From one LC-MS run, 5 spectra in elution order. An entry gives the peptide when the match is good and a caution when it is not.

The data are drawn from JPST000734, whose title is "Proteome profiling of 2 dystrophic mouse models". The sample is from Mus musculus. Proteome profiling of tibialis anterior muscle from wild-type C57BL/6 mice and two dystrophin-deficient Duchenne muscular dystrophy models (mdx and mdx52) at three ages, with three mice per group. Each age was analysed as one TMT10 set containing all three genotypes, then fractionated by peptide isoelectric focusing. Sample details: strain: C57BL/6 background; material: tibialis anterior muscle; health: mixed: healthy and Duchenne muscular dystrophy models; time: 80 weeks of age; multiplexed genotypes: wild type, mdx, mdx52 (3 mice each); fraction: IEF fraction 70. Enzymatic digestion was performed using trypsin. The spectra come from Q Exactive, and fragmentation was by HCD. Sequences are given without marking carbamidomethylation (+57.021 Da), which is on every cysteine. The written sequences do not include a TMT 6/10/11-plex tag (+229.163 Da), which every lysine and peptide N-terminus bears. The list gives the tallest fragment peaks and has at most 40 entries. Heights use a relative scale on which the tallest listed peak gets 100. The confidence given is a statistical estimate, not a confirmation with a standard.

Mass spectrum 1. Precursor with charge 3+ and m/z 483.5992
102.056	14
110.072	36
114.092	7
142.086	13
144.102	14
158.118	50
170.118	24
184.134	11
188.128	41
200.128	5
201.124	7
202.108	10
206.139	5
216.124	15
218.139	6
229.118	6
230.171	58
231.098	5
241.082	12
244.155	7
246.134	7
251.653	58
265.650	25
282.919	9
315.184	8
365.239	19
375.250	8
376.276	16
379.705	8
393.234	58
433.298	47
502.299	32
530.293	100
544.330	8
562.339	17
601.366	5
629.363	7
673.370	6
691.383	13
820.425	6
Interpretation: none found

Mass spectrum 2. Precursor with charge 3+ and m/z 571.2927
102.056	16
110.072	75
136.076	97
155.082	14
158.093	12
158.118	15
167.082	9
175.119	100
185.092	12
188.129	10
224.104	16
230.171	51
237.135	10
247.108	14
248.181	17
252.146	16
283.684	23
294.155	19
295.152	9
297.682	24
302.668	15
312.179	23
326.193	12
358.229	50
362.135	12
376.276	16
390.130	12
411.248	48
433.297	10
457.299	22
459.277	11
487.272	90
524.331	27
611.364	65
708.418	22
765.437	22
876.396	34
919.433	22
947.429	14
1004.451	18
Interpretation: QEYD[Dehydrated]EAGPSIVHR, likely or QEYDE[Dehydrated]AGPSIVHR, long shot
Explained peaks, taking the likeliest candidate:
102.056	16	immonium E
110.072	75	immonium H
136.076	97	immonium Y
155.082	14	internal-GP
158.093	12	y1-NH3
158.118	15	?
167.082	9	internal-PS-H2O
175.119	100	y1
185.092	12	internal-PS
188.129	10	?
224.104	16	?
230.171	51	cleaved tag
237.135	10	internal-VH
247.108	14	?
248.181	17	?
252.146	16	?
283.684	23	?
294.155	19	?
295.152	9	y2-NH3
297.682	24	?
302.668	15	?
312.179	23	y2
326.193	12	?
358.229	50	b1
362.135	12	?
376.276	16	?
390.130	12	internal-EYD[Dehydrated]
411.248	48	y3
433.297	10	?
457.299	22	?
459.277	11	a2
487.272	90	b2
524.331	27	y4
611.364	65	y5
708.418	22	y6
765.437	22	y7
876.396	34	b5
919.433	22	a6
947.429	14	b6
1004.451	18	b7

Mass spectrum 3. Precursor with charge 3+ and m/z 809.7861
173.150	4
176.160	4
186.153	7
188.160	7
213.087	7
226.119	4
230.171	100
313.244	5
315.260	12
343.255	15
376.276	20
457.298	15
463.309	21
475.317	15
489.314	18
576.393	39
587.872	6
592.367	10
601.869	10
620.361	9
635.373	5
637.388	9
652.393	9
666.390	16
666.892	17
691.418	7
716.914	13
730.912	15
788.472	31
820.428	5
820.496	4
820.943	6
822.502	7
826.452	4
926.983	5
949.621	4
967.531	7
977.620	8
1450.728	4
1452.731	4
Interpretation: no confident match

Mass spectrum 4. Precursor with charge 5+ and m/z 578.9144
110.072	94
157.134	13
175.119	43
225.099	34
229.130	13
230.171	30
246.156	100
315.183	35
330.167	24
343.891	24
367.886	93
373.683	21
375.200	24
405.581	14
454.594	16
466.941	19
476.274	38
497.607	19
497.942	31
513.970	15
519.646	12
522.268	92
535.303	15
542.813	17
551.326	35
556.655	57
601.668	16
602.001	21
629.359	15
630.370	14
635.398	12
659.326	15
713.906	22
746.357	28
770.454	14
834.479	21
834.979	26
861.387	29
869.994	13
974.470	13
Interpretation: RQN[Deamidated]KDLM[Oxidation]ELQALIDSHFEAR as its M+1 isotope, very likely
Share of listed intensity explained: 75% | Taxon: Mus musculus
Explained peaks:
110.072	94	immonium H
157.134	13	?
175.119	43	y1
225.099	34	internal-SH
229.130	13	y2-NH3
230.171	30	cleaved tag
246.156	100	y2
315.183	35	b3^2
330.167	24	y5^2
343.891	24	?
367.886	93	b5^3
373.683	21	y6^2
375.200	24	y3
405.581	14	b6^3
454.594	16	b7^3
466.941	19	?
476.274	38	?
497.607	19	b8^3
497.942	31	b8^3+i
513.970	15	?
519.646	12	?
522.268	92	y4
535.303	15	b9^3
542.813	17	b5-NH3^2
551.326	35	b5^2
556.655	57	?
601.668	16	b11^3
602.001	21	b11^3+i
629.359	15	b3
630.370	14	?
635.398	12	?
659.326	15	y5
713.906	22	?
746.357	28	y6
770.454	14	?
834.479	21	?
834.979	26	?
861.387	29	y7
869.994	13	?
974.470	13	y8

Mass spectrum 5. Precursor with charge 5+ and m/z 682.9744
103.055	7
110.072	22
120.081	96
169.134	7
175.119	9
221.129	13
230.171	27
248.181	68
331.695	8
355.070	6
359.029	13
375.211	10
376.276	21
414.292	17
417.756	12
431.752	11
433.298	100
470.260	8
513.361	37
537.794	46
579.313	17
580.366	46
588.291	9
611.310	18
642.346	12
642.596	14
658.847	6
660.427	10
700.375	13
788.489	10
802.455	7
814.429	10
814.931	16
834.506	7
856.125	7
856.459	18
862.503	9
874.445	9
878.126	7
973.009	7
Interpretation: TVFGVEPDLTREGGSIPVTLTFQ[Deamidated]EATGK as its M+2 isotope, long shot or HTQPDPKHGQFGLPPFLPM[Oxidation]SSGFGK, long shot
Explained peaks, taking the likeliest candidate:
103.055	7	?
110.072	22	?
120.081	96	immonium F
169.134	7	?
175.119	9	?
221.129	13	?
230.171	27	cleaved tag
248.181	68	?
331.695	8	?
355.070	6	?
359.029	13	?
375.211	10	?
376.276	21	y1
414.292	17	?
417.756	12	?
431.752	11	?
433.298	100	y2
470.260	8	?
513.361	37	?
537.794	46	?
579.313	17	?
580.366	46	?
588.291	9	?
611.310	18	?
642.346	12	?
642.596	14	?
658.847	6	?
660.427	10	?
700.375	13	?
788.489	10	?
802.455	7	?
814.429	10	?
814.931	16	?
834.506	7	?
856.125	7	?
856.459	18	?
862.503	9	b6
874.445	9	?
878.126	7	?
973.009	7	?